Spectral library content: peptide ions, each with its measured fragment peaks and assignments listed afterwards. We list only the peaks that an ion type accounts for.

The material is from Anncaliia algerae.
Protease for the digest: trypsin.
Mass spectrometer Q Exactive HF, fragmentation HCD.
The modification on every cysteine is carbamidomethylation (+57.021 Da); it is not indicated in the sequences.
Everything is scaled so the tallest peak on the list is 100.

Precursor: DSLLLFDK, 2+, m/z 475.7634
120.081 84 "imm F"
129.102 100 "y1-18"
147.113 73 "y1"
175.072 54 "a2"
199.181 55 "LL-28 internal"
203.066 50 "b2"
227.174 40 "LL internal"
262.139 83 "y2"
409.206 69 "y3"
522.293 52 "y4"
635.377 46 "y5"
P(correct): 0.99

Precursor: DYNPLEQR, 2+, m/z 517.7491
136.076 82 "imm Y"
175.119 29 "y1"
251.102 100 "a2"
279.097 19 "b2"
303.178 19 "y2"
321.684 14 "y5(2+)"
432.223 12 "y3"
545.303 12 "y4"
642.358 88 "y5"
756.397 21 "y6"
P(correct): 0.99

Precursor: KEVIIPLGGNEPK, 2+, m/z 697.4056
129.102 79 "y1-18"
130.086 10 "y1-17"
147.113 15 "y1"
226.155 8 "y2-18"
240.134 23 "b2-18"
244.165 34 "y2"
258.145 21 "b2"
339.200 12 "b3-18"
357.213 24 "b3"
470.295 21 "b4"
555.383 17 "a5"
568.272 21 "PLGGNE internal"
583.380 19 "b5"
601.293 12 "y6"
794.408 8 "y8-17"
811.429 100 "y8"
924.504 22 "y9"
1037.591 13 "y10"
1136.658 11 "y11"
P(correct): 0.99

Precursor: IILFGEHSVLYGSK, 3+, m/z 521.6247
102.055 7 "imm E"
110.072 13 "imm H"
120.081 32 "imm F"
129.102 30 "y1-18"
130.087 9 "y1-17"
136.075 10 "imm Y"
147.112 16 "y1"
187.106 5 "SV internal"
199.180 100 "a2"
227.175 33 "b2"
233.165 23 "LF-28 internal"
234.145 9 "y2"
261.159 9 "LF internal"
291.166 21 "y3"
445.737 10 "y8(2+)"
454.231 18 "y4"
538.770 13 "y10(2+)"
567.312 8 "y5"
612.306 23 "y11(2+)"
668.849 10 "y12(2+)"
753.413 24 "y7"
890.471 14 "y8"
1076.534 13 "y10"
P(correct): 0.99

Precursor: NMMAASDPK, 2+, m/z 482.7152
129.102 41 "y1-18"
147.112 22 "y1"
218.097 40 "a2"
244.166 100 "y2"
246.091 30 "b2"
588.307 26 "y6"
P(correct): 0.99